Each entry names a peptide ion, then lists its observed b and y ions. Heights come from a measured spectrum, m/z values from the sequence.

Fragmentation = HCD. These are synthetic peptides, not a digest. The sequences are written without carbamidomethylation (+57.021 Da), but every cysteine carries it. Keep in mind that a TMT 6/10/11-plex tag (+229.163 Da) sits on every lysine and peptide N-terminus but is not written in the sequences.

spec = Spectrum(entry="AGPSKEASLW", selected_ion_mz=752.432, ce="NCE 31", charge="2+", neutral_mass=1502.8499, ions=[(205.097, 6, "y1"), (301.207, 23, "b1"), (318.181, 4, "y2"), (358.229, 12, "b2"), (450.289, 8, "b5^2"), (514.811, 33, "b6^2"), (542.314, 4, "b4"), (550.329, 31, "b7^2"), (593.845, 100, "b8^2"), (602.332, 2, "y9^2"), (650.387, 91, "b9^2"), (962.551, 4, "y6"), (1049.583, 2, "y7"), (1099.651, 3, "b7"), (1146.636, 12, "y8"), (1186.683, 6, "b8"), (1203.657, 29, "y9")])

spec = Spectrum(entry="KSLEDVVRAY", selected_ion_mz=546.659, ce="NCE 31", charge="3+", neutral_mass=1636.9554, ions=[(182.081, 12, "y1"), (253.118, 7, "y2"), (294.218, 8, "b1^2"), (337.734, 10, "b2^2"), (394.276, 11, "b3^2"), (409.219, 3, "y3"), (458.797, 20, "b4^2"), (508.288, 3, "y4"), (516.310, 100, "b5^2"), (565.845, 48, "b6^2"), (607.356, 39, "y5"), (615.379, 29, "b7^2"), (722.383, 11, "y6"), (851.426, 11, "y7"), (964.510, 4, "y8"), (1051.542, 7, "y9"), (1130.682, 1, "b6")])

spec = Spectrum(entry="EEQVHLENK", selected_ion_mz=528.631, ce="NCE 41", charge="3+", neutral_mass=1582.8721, ions=[(359.213, 9, "b1"), (376.276, 15, "y1"), (426.724, 16, "b5^2"), (435.256, 5, "y5^2"), (483.266, 2, "b6^2"), (488.255, 29, "b2"), (490.319, 30, "y2"), (547.788, 2, "b7^2"), (616.314, 100, "b3"), (619.361, 45, "y3"), (715.382, 73, "b4"), (732.445, 33, "y4"), (852.441, 6, "b5"), (869.504, 6, "y5")])

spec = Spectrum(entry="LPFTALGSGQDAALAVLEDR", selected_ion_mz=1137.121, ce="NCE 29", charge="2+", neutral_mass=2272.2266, ions=[(175.119, 25, "y1"), (290.146, 8, "y2"), (343.254, 100, "b1"), (532.273, 8, "y4"), (688.423, 8, "b4"), (702.378, 8, "y6"), (759.460, 17, "b5"), (872.544, 17, "b6"), (957.536, 33, "y9"), (965.997, 25, "y19^2"), (1257.643, 8, "y12"), (1316.705, 17, "b11"), (1344.675, 8, "y13"), (1401.697, 33, "y14"), (1514.781, 17, "y15"), (1585.818, 8, "y16"), (1930.987, 58, "y19")])

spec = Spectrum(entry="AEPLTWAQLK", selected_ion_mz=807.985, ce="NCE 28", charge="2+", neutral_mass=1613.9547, ions=[(301.207, 21, "b1"), (376.276, 30, "y1"), (430.250, 100, "b2"), (489.360, 14, "y2"), (527.303, 3, "b3"), (593.363, 5, "y8^2"), (617.418, 11, "y3"), (640.387, 10, "b4"), (657.885, 2, "y9^2"), (688.456, 15, "y4"), (741.434, 9, "b5"), (874.535, 7, "y5"), (927.514, 4, "b6"), (975.582, 5, "y6"), (998.551, 3, "b7"), (1126.609, 3, "b8"), (1185.719, 13, "y8"), (1239.693, 2, "b9")])

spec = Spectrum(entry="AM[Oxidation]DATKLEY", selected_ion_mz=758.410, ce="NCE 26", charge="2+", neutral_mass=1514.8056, ions=[(301.207, 17, "b1"), (448.243, 6, "b2"), (546.810, 23, "b6^2"), (563.270, 58, "b3"), (603.352, 41, "b7^2"), (634.307, 5, "b4"), (667.873, 100, "b8^2"), (781.466, 15, "y4"), (882.513, 11, "y5"), (953.551, 90, "y6"), (1068.578, 13, "y7"), (1215.613, 10, "y8")])

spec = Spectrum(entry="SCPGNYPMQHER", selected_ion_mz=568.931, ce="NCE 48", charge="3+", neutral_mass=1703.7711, ions=[(175.119, 29, "y1"), (304.162, 10, "y2"), (317.202, 28, "b1"), (441.220, 12, "y3"), (477.233, 100, "b2"), (569.279, 12, "y4"), (574.286, 4, "b3"), (631.307, 26, "b4"), (700.320, 26, "y5"), (701.316, 9, "b10^2"), (745.350, 30, "b5"), (797.372, 25, "y6"), (960.436, 2, "y7")])

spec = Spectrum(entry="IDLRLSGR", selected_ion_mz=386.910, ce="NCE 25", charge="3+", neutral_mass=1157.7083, ions=[(319.172, 1, "y3"), (343.254, 1, "b1"), (351.224, 100, "y6^2"), (432.257, 3, "y4"), (458.281, 44, "b2")])

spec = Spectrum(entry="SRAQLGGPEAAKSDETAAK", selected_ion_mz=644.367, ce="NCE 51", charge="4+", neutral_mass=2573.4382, ions=[(237.155, 24, "b2^2"), (317.202, 14, "b1"), (336.703, 23, "b4^2"), (376.276, 100, "y1"), (421.756, 17, "b6^2"), (447.313, 74, "y2"), (450.267, 26, "b7^2"), (473.303, 17, "b2"), (498.793, 22, "b8^2"), (518.350, 52, "y3"), (544.340, 52, "b3"), (563.314, 79, "b9^2"), (598.833, 24, "b10^2"), (609.676, 17, "b14^3"), (619.398, 36, "y4"), (634.351, 12, "b11^2"), (654.382, 12, "y8^2"), (672.399, 13, "b4"), (725.419, 10, "y10^2"), (748.440, 21, "y5"), (842.505, 11, "b6"), (863.467, 10, "y6"), (899.526, 26, "b7"), (914.010, 10, "b14^2"), (950.499, 16, "y7"), (1125.621, 26, "b9"), (1196.658, 8, "b10")])

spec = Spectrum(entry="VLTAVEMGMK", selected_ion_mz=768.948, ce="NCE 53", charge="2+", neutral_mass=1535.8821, ions=[(329.239, 100, "b1"), (376.276, 15, "y1"), (442.323, 40, "b2"), (507.316, 3, "y2"), (543.370, 29, "b3"), (564.338, 5, "y3"), (614.407, 14, "b4"), (695.378, 3, "y4"), (713.476, 4, "b5"), (842.518, 2, "b6")])

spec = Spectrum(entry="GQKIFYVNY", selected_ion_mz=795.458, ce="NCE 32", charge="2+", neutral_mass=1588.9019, ions=[(182.081, 2, "y1"), (287.192, 2, "b1"), (296.124, 5, "y2"), (415.250, 3, "b2"), (443.300, 20, "b4^2"), (516.834, 67, "b5^2"), (598.366, 100, "b6^2"), (647.900, 58, "b7^2"), (704.921, 50, "b8^2"), (772.508, 8, "b3"), (885.592, 8, "b4"), (1032.661, 10, "b5"), (1175.666, 2, "y7"), (1195.724, 9, "b6"), (1294.792, 4, "b7")])

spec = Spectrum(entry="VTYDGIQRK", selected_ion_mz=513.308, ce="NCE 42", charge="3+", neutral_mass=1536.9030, ions=[(266.692, 3, "y2^2"), (329.239, 19, "b1"), (330.721, 2, "y3^2"), (376.276, 37, "y1"), (387.263, 3, "y4^2"), (415.774, 100, "y5^2"), (430.286, 20, "b2"), (554.819, 2, "y7^2"), (593.350, 12, "b3"), (605.343, 16, "y8^2"), (708.377, 44, "b4"), (765.398, 39, "b5"), (830.541, 6, "y5"), (878.482, 5, "b6"), (945.568, 2, "y6"), (1209.679, 3, "y8")])